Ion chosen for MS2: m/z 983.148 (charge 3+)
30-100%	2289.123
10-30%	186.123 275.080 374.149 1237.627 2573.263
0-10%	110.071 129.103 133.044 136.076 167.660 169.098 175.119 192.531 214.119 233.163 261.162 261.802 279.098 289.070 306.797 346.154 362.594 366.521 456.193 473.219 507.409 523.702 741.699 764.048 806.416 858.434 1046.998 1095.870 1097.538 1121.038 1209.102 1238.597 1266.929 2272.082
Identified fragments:
mz,ion
133.044,a1
175.119,y1
186.123,int GK
214.119,int NV
275.080,b2
346.154,a3
374.149,b3
456.193,b4-NH3
473.219,b4
858.434,y23 3+
1046.998,y18 2+
1209.102,y21 2+
1237.627,y22 2+
2272.082,y20-NH3
2289.123,y20
2573.263,y23
Shortlist:
- C(cam)NVVGKPVIC(cam)ATQMLESMTSNPRPTR via the M+1 peak | highly likely
PTMs: carbamidomethylation on C1 and carbamidomethylation on C10 | Calculated mass: 2945.4344 Da | Matched intensity: 79% | Bonds covered: 7 of 25 | Order taken from the database: C1-N2, P7-V8, I9-T25

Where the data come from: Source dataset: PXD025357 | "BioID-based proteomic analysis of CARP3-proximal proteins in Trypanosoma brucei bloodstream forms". Sample species: Trypanosoma brucei. Conditions of this sample: material: cells; time: bloodstream form. Proteins were proteolysed with trypsin. MS/MS acquired on Q Exactive. Note that fragments of known charge are reported as if singly charged.